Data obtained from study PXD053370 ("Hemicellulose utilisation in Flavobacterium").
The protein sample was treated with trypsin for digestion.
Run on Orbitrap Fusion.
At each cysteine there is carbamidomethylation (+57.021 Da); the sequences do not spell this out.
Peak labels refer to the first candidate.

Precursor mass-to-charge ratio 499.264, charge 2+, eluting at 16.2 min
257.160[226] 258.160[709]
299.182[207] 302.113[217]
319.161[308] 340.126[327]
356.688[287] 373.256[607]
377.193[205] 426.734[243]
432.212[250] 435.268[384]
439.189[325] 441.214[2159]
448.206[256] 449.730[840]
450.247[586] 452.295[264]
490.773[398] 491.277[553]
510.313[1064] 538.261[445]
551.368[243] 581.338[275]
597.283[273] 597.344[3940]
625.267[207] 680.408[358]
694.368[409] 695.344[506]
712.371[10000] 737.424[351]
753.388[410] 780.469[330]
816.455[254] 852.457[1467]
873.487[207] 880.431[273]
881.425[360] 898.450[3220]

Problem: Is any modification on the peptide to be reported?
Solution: No, none.

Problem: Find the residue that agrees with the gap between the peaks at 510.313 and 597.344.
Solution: Observed difference: 87.031. Matching residue: serine (S). Residue mass: 87.032.

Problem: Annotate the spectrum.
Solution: y3 +VVR 373.256 | y4 +H 510.313 | y5 +S 597.344 | y5 2+ 299.182 | y6 +D 712.371 | y6 2+ 356.688 | y7 +W 898.450 | y7 2+ 449.730 | b5 625.267 | y2-NH3 257.160 | y6-H2O 694.368 | y6-NH3 695.344 | y7-H2O 880.431 | y7-NH3 881.425 | y7-NH3 2+ 441.214 | a2 258.160 | internal WD 302.113 | internal DSH 340.126 | internal DSHV 439.189

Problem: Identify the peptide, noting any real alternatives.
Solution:
#1 VWDSHVVR 0.99

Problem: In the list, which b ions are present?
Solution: b5.

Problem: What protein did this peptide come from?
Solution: 3-isopropylmalate dehydratase large subunit (leuC, A0AAC9CYC9, Flavobacterium anhuiense), residues 9 to 16.